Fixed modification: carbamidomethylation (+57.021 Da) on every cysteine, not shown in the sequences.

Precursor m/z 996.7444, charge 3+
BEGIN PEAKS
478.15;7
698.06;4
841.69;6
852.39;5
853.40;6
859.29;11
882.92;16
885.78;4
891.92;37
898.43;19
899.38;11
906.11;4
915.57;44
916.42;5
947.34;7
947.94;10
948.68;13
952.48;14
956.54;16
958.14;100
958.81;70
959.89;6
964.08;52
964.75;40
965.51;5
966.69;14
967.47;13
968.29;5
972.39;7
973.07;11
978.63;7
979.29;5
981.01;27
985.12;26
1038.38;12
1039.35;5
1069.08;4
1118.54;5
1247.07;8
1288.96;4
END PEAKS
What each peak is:
y4: 478.15
y8: 852.39
y10 +GE: 1038.38
y16^2+: 841.69
y24^3+: 891.92
y25^3+ +A: 915.57
y25-H3PO4^3+: 882.92
y26-H2O^3+: 947.94
b17-H2O^2+: 966.69
b23-H2O^2+: 1247.07
y23^3+ or y24-H3PO4^3+: 859.29
prec-H3PO4^3+: 964.08
y10 isotope: 1039.35
Top hit: EDAPPEDKES[Phospho]ESEAKLDGETASDSESR
Estimated confidence: low, 45%
Also possible: EDAPPEDKESES[Phospho]EAKLDGETASDSESR, very low, 25%; EDAPPEDKESESEAKLDGETAS[Phospho]DSESR, very low, 5%
Positional isomers that this scan does not fully resolve.
Neutral mass: 2987.211 Da

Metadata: The sample was taken from Mus musculus. Sample conditions: material: hippocampus; time: 9 months of age; extract: TiO2-enriched phosphopeptides. Protease used: trypsin. Acquisition details: instrument LTQ Orbitrap Elite, fragmentation CID. Fragment masses are of low resolution, good to about 0.5 m/z.